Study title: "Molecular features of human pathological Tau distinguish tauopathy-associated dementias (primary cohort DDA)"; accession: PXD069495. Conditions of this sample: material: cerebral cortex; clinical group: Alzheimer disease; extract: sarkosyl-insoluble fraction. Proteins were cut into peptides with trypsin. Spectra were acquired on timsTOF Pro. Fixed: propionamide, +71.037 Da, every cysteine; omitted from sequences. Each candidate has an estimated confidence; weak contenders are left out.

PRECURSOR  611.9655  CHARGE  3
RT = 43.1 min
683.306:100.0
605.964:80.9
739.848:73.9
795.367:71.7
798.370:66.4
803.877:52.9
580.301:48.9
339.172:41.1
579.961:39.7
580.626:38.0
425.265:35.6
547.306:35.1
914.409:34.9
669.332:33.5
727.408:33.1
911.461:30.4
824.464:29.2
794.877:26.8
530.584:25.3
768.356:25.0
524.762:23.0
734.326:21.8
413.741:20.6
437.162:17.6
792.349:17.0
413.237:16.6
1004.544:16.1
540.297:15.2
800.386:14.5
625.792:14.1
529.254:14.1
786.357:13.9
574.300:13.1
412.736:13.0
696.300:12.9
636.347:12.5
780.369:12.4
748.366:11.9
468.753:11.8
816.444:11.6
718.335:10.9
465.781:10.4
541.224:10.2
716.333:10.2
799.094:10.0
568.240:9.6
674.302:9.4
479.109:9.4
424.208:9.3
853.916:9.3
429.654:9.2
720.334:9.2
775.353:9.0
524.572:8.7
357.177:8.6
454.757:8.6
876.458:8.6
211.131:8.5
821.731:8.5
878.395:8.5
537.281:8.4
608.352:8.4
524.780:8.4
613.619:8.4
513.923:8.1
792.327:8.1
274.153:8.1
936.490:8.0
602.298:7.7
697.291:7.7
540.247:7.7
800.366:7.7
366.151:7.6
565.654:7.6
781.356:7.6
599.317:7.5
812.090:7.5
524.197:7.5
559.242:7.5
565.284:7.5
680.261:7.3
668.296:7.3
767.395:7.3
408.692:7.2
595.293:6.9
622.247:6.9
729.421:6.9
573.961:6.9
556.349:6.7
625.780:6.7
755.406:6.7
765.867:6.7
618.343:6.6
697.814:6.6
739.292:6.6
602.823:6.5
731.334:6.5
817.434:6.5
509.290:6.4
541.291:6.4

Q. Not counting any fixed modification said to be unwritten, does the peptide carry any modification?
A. Nope.

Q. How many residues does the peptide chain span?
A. It has 15 residues.

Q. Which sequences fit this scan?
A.
#1 QVQLDSDHLEEDIHR (99%)

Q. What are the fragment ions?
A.
- 357.177: internal QLD
- 425.265: y3
- 524.762: y8++
- 605.964: parent-H2O+++
- 625.792: y10++
- 669.332: y5
- 674.302: y11-H2O++
- 683.306: y11++
- 731.334: y12-NH3++
- 739.848: y12++
- 768.356: b7-H2O
- 780.369: y6-H2O
- 786.357: b7
- 794.877: y13-H2O++
- 795.367: y13-NH3++
- 798.370: y6
- 803.877: y13++
- 911.461: y7